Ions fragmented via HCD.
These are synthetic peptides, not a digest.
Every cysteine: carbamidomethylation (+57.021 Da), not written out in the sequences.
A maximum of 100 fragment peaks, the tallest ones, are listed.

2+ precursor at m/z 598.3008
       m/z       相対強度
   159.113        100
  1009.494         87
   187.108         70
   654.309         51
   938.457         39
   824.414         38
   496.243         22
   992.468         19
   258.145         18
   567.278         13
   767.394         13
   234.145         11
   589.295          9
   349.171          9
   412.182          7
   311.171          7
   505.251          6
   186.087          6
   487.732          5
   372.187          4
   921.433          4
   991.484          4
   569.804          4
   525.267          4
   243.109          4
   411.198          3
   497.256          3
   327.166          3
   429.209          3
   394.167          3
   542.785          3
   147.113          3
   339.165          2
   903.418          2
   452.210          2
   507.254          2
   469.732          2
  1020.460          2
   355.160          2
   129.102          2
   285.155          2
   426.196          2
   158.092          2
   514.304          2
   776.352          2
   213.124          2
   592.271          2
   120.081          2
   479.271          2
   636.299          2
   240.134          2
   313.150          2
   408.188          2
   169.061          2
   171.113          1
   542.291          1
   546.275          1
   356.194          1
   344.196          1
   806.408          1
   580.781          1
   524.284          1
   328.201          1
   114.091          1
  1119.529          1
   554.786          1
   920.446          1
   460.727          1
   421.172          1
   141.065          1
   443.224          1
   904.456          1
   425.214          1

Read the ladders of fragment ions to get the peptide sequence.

The precursor's neutral mass is 1194.587 Da, given m/z 598.3008 and charge 2+.

Beginning at water plus a proton (19.018), read the y ions from the C-terminus:
y1 147.113: +128.095 = K
y2 234.145: +87.032 = S
y3 349.171: +115.026 = D
y4 496.243: +147.072 = F
y5 567.278: +71.035 = A
y6 654.309: +87.031 = S
y7 767.394: +113.085 = L/I
y8 824.414: +57.020 = G
y9 938.457: +114.043 = N
y10 1009.494: +71.037 = A
Subtracting the last y ion from MH+: 186.10 = tentatively S + V, order unknown

b series, reading in from the N-terminus, initial value a proton (1.007):
b2 187.108: +186.101 = tentatively S + V, order unknown
b3 258.145: +71.037 = A
b4 372.187: +114.042 = N
b5 429.209: +57.022 = G
b6 542.291: +113.082 = L/I

From these steps alone: [gap 186.101]ANGLSAFDSK. I and L are not distinguished.

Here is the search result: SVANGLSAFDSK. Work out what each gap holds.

SV weighs 186.100, for the gap of 186.101.
Calculated mass 1194.588 Da; observed 1194.587 Da.

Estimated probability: 99%
What each peak is: 147.113 -> y1+, 234.145 -> y2+, 349.171 -> y3+, 496.243 -> y4+, 567.278 -> y5+, 654.309 -> y6+, 767.394 -> y7+, 824.414 -> y8+, 938.457 -> y9+, 469.732 -> y9++, 1009.494 -> y10+, 505.251 -> y10++, 554.786 -> y11++, 187.108 -> b2+, 258.145 -> b3+, 372.187 -> b4+, 429.209 -> b5+, 542.291 -> b6+, 129.102 -> y1-H2O+, 636.299 -> y6-H2O+, 806.408 -> y8-H2O+, 920.446 -> y9-H2O+, 921.433 -> y9-NH3+, 460.727 -> y9-H2O++, 991.484 -> y10-H2O+, 992.468 -> y10-NH3+, 546.275 -> y11-NH3++, 240.134 -> b3-H2O+, 355.160 -> b4-NH3+, 411.198 -> b5-H2O+, 412.182 -> b5-NH3+, 524.284 -> b6-H2O+, 525.267 -> b6-NH3+, 159.113 -> a2+, 589.295 -> p-H2O++, 158.092 -> int AN-CO, 171.113 -> int VA, 186.087 -> int AN, 243.109 -> int ANG, 285.155 -> int VAN, 356.194 -> int ANGL, 421.172 -> int SAFD, 120.081 -> imm F